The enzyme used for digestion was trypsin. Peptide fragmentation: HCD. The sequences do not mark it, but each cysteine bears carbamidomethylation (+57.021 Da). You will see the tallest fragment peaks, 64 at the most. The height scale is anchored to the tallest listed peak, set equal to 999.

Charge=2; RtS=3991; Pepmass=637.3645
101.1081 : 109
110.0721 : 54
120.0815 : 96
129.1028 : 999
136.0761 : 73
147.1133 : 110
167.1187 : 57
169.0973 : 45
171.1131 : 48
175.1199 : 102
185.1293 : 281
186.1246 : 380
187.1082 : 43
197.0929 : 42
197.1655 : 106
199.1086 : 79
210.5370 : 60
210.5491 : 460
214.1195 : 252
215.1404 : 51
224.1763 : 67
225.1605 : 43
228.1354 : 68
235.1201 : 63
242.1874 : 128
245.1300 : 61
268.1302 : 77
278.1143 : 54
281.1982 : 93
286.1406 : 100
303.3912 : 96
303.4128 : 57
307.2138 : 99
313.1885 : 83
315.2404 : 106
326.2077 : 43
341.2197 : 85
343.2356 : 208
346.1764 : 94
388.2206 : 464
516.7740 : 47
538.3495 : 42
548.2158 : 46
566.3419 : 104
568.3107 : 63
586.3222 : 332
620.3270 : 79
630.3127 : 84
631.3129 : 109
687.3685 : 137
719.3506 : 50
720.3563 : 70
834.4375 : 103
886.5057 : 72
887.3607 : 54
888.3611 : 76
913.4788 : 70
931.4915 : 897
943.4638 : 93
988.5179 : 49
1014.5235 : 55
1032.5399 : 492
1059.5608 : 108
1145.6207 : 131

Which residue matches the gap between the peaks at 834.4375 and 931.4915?
The gap comes to 97.0540. The residue that fits is proline (P), residue mass 97.0528.

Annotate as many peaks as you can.
147.1133 (y1); 388.2206 (y4); 586.3222 (y6); 687.3685 (y7); 834.4375 (y8); 931.4915 (y9); 1032.5399 (y10); 516.7740 (y10++); 1145.6207 (y11); 242.1874 (b2); 343.2356 (b3); 886.5057 (b8); 129.1028 (y1-H2O); 568.3107 (y6-H2O); 913.4788 (y9-H2O); 1014.5235 (y10-H2O); 224.1763 (b2-H2O); 225.1605 (b2-NH3); 326.2077 (b3-NH3); 101.1081 (a1); 315.2404 (a3); 171.1131 (int(TP-CO)); 199.1086 (int(TP)); 215.1404 (int(IT)); 245.1300 (int(PF)); 346.1764 (int(TPF)); 120.0815 (imm. F)

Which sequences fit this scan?
  KITPFTPTPGSK (near certain, 99%)

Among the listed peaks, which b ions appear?
b2, b3 and b8.

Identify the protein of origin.
Iron-sulfur clusters transporter ABCB7, mitochondrial (ABCB7, Q9W0C5), residues 59 to 70 (other genes whose proteins hold it: 2).